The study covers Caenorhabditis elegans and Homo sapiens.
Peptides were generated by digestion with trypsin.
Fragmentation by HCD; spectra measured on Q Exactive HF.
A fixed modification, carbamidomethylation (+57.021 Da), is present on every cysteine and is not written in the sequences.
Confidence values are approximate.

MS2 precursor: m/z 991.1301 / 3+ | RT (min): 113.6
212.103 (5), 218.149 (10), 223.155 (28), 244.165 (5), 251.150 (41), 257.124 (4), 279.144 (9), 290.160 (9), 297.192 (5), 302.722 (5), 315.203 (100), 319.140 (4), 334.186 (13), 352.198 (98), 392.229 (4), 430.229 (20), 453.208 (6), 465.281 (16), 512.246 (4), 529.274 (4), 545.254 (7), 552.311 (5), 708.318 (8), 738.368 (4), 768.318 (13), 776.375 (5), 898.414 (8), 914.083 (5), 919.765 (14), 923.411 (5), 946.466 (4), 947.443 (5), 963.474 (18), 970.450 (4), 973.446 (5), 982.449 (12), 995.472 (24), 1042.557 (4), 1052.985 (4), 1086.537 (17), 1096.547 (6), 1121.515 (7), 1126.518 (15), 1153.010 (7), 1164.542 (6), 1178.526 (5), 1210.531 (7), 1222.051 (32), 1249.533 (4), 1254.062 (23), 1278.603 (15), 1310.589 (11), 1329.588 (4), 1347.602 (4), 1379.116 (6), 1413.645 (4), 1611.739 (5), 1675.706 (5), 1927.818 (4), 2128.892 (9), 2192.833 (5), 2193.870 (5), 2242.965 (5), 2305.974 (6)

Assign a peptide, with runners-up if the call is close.
#1 TIHLSDAEDVRPM[Oxidation]LQYYSQYDDPAK: 99%

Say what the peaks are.
218.149 -> y2; 223.155 -> int. IH-CO; 251.150 -> int. IH; 297.192 -> y3-H2O; 315.203 -> y3; 334.186 -> b3-H2O; 352.198 -> b3; 430.229 -> y4; 453.208 -> y8-H2O++; 465.281 -> b4; 545.254 -> y5; 552.311 -> b5; 708.318 -> y6; 738.368 -> b7; 923.411 -> y8; 963.474 -> y16-CH4SO++; 982.449 -> b9; 995.472 -> y16++; 1052.985 -> y17++; 1153.010 -> y19++; 1210.531 -> y20++; 1222.051 -> y21-CH4SO++; 1249.533 -> y10; 1254.062 -> y21++; 1278.603 -> y22-CH4SO++; 1310.589 -> y22++; 1379.116 -> y23++

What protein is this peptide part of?
Mitochondrial import inner membrane translocase subunit TIM50 (scpl-4, Q22647, Caenorhabditis elegans), residues 386 to 410.